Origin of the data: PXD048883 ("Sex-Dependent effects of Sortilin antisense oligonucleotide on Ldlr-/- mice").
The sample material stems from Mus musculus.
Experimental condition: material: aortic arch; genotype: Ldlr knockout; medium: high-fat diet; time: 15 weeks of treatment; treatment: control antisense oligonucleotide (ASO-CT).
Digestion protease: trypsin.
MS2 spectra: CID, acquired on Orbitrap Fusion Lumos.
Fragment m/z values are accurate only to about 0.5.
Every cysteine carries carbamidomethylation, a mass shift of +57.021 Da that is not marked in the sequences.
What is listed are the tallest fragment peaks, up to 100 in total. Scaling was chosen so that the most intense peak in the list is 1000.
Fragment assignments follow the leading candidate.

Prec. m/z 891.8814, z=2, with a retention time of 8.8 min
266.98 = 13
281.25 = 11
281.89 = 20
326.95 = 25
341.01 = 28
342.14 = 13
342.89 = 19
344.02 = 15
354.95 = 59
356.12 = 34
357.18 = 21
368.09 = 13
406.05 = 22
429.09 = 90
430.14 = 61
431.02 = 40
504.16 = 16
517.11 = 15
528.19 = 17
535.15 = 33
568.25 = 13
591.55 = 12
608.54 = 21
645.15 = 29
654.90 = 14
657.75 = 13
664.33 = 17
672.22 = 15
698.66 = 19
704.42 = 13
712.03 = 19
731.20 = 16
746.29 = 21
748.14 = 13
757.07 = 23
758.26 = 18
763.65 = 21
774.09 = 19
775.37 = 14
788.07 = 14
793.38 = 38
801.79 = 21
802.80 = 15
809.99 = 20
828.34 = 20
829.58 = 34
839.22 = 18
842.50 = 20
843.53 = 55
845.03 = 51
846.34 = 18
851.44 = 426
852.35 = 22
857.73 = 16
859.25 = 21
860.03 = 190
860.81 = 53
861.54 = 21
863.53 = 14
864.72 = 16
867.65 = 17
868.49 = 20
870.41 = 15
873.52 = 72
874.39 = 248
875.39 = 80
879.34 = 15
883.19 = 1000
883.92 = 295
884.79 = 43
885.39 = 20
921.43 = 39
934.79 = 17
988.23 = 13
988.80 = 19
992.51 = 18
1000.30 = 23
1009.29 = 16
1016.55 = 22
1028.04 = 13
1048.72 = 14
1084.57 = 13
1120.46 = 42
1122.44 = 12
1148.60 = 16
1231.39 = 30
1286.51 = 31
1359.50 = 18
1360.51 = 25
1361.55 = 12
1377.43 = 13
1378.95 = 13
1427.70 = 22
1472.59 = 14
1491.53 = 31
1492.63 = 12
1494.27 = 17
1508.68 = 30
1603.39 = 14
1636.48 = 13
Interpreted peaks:
- y(3) +MQK, 406.05
- y(4) +E, 535.15
- y(6) +EE, 793.38
- y(7) +K, 921.43
- y(9) +QA, 1120.46
- b(5)-H2O, 645.15
- b(10)-NH3, 1231.39
- b(11)-NH3, 1360.51
- b(12)-NH3, 1491.53
- prec-H2O²⁺, 883.19
- b(11)-NH3 isotope, 1361.55
- b(12)-NH3 isotope, 1492.63
Rank 1: QEEEM[+15.9949]QAKEEEMQK, probability 99%
Modified residues: oxidation on M5 | Formula: C70H115N19O31S2 | Calculated mass: 1781.7448 Da | Mass error: +1.9 ppm | Intensity explained: 30% | Cleavages seen: 5 of 13 | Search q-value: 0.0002 | From protein: Myosin-11 (Myh11, O08638) | Protein positions: 850-863 | Species: Mus musculus | Residues the ladder does not order: Q1-M5, Q6-A7, M12-K14